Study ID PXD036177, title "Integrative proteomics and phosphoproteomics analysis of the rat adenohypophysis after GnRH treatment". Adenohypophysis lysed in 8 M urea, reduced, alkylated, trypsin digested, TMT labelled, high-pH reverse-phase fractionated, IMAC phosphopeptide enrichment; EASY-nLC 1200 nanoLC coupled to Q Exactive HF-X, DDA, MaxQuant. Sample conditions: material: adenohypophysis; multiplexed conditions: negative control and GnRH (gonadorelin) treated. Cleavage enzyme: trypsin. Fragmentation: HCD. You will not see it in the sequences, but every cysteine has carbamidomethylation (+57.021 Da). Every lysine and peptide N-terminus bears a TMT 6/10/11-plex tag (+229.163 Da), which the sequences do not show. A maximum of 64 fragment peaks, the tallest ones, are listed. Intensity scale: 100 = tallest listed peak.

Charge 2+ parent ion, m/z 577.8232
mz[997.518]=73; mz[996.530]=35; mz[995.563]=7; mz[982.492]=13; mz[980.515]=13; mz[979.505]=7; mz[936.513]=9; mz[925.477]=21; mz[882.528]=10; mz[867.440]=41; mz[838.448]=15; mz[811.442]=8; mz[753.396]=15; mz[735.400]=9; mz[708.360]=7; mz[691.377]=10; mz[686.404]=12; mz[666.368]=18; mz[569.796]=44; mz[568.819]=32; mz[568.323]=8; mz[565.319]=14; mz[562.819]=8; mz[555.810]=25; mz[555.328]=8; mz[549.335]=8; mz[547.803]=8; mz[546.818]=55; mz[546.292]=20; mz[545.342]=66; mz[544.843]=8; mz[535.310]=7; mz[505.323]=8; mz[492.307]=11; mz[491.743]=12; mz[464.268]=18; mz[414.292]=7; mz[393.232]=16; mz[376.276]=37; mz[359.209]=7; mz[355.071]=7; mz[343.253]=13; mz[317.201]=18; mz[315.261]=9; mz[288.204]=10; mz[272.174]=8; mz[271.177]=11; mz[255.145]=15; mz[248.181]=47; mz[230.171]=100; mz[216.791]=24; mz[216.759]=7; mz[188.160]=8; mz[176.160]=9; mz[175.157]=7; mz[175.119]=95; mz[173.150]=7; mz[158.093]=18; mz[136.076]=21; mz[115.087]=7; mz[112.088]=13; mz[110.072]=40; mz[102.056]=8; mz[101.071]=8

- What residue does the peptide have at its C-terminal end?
  That is arginine (R).

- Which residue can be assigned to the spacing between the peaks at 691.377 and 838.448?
  The peaks are 147.071 apart, matching phenylalanine (F) with residue mass 147.068.

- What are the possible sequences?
  SFTTSNIR (confidence 99%)

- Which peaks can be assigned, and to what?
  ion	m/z
imm. R-17	112.09
y1-17	158.09
y1	175.12
whole tag	230.17
y2-17	271.18
y2	288.20
b1	317.20
b2	464.27
b3	565.32
p-18(2+)	568.82
b4	666.37
y6	691.38
b5-18	735.40
b5	753.40
y7	838.45
b6	867.44
b7	980.52